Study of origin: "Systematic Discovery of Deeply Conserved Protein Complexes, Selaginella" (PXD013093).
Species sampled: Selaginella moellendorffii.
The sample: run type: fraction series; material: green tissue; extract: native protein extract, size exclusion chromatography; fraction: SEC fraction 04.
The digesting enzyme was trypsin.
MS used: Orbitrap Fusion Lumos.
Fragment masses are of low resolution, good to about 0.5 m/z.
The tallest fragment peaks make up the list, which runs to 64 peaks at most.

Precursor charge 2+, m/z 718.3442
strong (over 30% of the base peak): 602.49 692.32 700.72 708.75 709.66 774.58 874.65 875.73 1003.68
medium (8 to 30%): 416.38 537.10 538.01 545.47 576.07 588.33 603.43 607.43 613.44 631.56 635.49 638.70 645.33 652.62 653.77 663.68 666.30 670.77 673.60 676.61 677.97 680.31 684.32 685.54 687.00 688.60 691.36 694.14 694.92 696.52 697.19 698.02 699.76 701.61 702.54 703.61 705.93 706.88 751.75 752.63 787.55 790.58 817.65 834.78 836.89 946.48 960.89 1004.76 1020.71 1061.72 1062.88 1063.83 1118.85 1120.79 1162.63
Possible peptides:
  FGLDESNAGELQR 99%
Molecular formula: C60H94N18O23
Calculated monoisotopic mass: 1434.6739 Da
Precursor mass error: -0.1 ppm
Share of listed intensity explained: 28%
Bond coverage: 7 of 12
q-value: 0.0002
Neutral mass: 1434.674 Da
Order not shown by the fragments: F1-D4, L11-R13
Identified fragments:
709.66: prec-H2O++
602.49: y(5)
874.65: y(8)
1003.68: y(9)
875.73: y(8) M+1
673.60: y(6)
787.55: y(7)
603.43: y(5) M+1
416.38: y(3)
545.47: y(4)
1004.76: y(9) M+1